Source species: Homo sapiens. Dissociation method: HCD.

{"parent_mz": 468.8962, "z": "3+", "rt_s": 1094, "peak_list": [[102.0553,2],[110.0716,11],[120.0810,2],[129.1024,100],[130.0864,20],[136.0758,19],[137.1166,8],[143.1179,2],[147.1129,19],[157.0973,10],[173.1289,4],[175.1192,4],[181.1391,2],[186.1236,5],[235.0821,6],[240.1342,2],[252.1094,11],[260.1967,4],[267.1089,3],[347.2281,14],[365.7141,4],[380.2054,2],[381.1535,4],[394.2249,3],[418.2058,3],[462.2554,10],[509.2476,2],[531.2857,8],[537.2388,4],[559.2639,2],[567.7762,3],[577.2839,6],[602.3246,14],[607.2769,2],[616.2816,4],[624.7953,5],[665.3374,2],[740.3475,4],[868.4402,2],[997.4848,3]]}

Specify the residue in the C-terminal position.
K, lysine.

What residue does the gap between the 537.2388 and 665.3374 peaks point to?
The interval measures 128.0986 and matches lysine (K), residue mass 128.0950.

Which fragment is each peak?
102.0553 -> immonium E, 110.0716 -> immonium H, 129.1024 -> a2+, 130.0864 -> y1-NH3+, 136.0758 -> immonium Y, 147.1129 -> y1+, 157.0973 -> b2+, 252.1094 -> int NH, 260.1967 -> y2+, 267.1089 -> int HE, 347.2281 -> y3+, 381.1535 -> int NHE, 462.2554 -> y4+, 509.2476 -> a5+, 537.2388 -> b5+, 567.7762 -> y9++, 577.2839 -> y5+, 616.2816 -> y10-NH3++, 624.7953 -> y10++, 665.3374 -> b6+, 740.3475 -> y6+, 868.4402 -> y7+, 997.4848 -> y8+

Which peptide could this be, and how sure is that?
* GVNHEKYDN[Deamidated]SLK - 0.99

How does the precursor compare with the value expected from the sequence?
The calculated m/z equals 468.8966; accordingly, the error equals -1.0 ppm.

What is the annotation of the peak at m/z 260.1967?
m/z 260.1967, ion y2+, the last 2 residues (LK), charge 1+.

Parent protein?
Glyceraldehyde-3-phosphate dehydrogenase (GAPDH, P04406), residues 134 to 145.

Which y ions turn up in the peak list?
y1, y2, y3, y4, y5, y6, y7, y8, y9 and y10.